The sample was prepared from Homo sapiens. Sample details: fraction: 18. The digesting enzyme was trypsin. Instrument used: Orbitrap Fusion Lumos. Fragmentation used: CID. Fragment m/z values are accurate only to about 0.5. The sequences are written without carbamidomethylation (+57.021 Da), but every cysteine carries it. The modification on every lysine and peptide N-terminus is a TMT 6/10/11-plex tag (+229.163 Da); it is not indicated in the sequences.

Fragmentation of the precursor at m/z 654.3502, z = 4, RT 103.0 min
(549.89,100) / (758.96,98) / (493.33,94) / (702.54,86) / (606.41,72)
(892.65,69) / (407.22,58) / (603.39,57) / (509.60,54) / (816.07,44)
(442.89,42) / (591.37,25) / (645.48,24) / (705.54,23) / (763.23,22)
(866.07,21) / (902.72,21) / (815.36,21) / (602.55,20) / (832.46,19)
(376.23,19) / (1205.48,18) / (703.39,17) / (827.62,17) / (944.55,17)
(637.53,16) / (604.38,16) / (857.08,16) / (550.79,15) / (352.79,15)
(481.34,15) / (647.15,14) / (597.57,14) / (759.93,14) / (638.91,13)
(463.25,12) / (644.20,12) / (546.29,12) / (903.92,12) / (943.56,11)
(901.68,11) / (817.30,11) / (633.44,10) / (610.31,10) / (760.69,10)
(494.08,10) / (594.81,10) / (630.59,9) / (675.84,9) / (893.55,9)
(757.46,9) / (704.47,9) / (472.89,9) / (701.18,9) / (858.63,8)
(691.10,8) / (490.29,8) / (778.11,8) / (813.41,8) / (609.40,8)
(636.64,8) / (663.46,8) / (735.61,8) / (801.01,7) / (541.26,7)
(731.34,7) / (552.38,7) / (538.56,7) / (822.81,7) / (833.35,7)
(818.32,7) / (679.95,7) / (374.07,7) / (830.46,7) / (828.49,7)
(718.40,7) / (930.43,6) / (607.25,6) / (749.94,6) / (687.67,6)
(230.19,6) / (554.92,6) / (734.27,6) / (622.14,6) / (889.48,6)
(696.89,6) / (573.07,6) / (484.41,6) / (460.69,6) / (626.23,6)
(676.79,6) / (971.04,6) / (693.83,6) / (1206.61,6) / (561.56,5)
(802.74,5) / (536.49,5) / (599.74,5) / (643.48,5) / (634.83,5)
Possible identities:
1. LMETQEEDVVLLTAGEHNK | almost certain, 99%
Precursor error: -0.3 ppm | Intensity explained: 52% | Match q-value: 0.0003 | Observed mass: 2613.372 Da
Annotation: 376.23: y1; 407.22: y5^2+; 442.89: y6^2+; 490.29: y2; 493.33: y7^2+; 549.89: y8^2+; 603.39: b3; 604.38: b3 M+1; 606.41: y9^2+; 609.40: y3-H2O; 610.31: y3-NH3; 702.54: b10^2+; 705.54: y11^2+; 758.96: b11^2+; 763.23: y12^2+; 813.41: y5; 815.36: b12^2+ or b5-NH3; 827.62: y13^2+; 832.46: b5; 833.35: b5 M+1; 857.08: b13-H2O^2+; 866.07: b13^2+; 901.68: b14^2+; 943.56: b6-H2O; 944.55: b6-NH3; 1205.48: b8; 1206.61: b8 M+1